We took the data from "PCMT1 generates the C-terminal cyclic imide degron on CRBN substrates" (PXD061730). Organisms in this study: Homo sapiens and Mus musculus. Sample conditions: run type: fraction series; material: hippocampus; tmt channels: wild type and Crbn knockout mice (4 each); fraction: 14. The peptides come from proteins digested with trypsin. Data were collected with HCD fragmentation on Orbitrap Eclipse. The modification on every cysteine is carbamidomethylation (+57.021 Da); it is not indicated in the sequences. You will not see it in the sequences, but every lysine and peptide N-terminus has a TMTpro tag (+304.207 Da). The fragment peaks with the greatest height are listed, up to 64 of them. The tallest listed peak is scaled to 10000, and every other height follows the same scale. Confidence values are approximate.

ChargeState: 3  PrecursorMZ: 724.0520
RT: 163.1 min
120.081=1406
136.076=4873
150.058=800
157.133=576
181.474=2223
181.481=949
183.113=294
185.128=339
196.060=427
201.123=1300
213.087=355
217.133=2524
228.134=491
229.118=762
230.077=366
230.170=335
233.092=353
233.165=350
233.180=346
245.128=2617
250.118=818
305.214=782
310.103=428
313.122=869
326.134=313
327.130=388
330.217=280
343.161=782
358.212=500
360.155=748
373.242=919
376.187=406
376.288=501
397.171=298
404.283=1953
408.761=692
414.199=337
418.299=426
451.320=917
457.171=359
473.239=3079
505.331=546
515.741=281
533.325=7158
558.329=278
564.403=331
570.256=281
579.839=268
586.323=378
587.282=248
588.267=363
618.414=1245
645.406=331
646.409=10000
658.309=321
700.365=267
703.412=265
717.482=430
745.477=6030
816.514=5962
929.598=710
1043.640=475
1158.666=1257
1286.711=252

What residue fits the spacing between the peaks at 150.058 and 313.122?
Spacing 163.064 -> tyrosine (Y), residue mass 163.063.

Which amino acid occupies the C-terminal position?
That is methionine (M).

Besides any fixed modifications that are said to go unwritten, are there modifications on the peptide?
No modification to report.

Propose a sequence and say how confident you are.
VEIVAINDPFIDLNYM (0.99)

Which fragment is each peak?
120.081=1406 Imm-F
136.076=4873 Imm-Y
150.058=800 y1
157.133=576 internal AI-CO
181.474=2223 unknown
181.481=949 unknown
183.113=294 unknown
185.128=339 internal AI
196.060=427 unknown
201.123=1300 internal ID-CO
213.087=355 internal DP
217.133=2524 internal PF-CO
228.134=491 internal IN
229.118=762 internal ID
230.077=366 internal ND
230.170=335 unknown
233.092=353 unknown
233.165=350 unknown
233.180=346 unknown
245.128=2617 internal PF
250.118=818 unknown
305.214=782 intact tag
310.103=428 unknown
313.122=869 y2
326.134=313 unknown
327.130=388 internal NDP
330.217=280 unknown
343.161=782 internal IND
358.212=500 internal PFI
360.155=748 internal DPF
373.242=919 unknown
376.187=406 internal FID
376.288=501 a1
397.171=298 unknown
404.283=1953 b1
408.761=692 unknown
414.199=337 internal AIND
418.299=426 unknown
451.320=917 unknown
457.171=359 unknown
473.239=3079 internal DPFI
505.331=546 a2
515.741=281 unknown
533.325=7158 b2
558.329=278 unknown
564.403=331 unknown
570.256=281 unknown
579.839=268 unknown
586.323=378 internal PFIDL
587.282=248 unknown
588.267=363 unknown
618.414=1245 a3
645.406=331 unknown
646.409=10000 b3
658.309=321 unknown
700.365=267 internal PFIDLN
703.412=265 unknown
717.482=430 a4
745.477=6030 b4
816.514=5962 b5
929.598=710 b6
1043.640=475 b7
1158.666=1257 b8
1286.711=252 unknown

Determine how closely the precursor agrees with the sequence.
Expected m/z 724.0524; deviation -0.5 ppm.